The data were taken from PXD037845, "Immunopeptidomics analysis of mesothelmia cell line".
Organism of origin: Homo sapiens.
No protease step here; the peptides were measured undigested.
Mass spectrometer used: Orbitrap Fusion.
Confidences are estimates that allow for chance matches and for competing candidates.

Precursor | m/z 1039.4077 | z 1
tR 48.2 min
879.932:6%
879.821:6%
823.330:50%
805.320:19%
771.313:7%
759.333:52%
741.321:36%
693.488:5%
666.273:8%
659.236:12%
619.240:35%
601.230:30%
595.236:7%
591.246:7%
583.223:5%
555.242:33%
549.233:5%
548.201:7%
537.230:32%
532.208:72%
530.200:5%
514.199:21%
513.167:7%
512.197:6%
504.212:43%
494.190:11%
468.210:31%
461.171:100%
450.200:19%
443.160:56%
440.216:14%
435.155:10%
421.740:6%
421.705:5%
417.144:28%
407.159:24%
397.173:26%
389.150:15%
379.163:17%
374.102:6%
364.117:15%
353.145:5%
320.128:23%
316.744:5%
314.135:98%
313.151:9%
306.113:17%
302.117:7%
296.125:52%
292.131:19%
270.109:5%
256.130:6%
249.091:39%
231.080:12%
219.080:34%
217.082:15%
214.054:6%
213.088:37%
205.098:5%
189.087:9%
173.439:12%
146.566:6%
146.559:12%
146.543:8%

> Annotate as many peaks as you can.
205.098 = y(1) +W; 292.131 = y(2) +S; 823.330 = y(7); 217.082 = b(2) +SE; 314.135 = b(3) +P; 759.333 = y(7)-CH4SO; 805.320 = y(7)-H2O; 512.197 = b(5)-H2O; 659.236 = b(6)-H2O; 771.313 = b(8)-CH4SO; 189.087 = a(2)

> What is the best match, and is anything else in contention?
#1 SEPDTM[Oxidation]ASW	confident

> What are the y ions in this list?
y1, y2 and y7.

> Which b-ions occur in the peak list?
b2 and b3.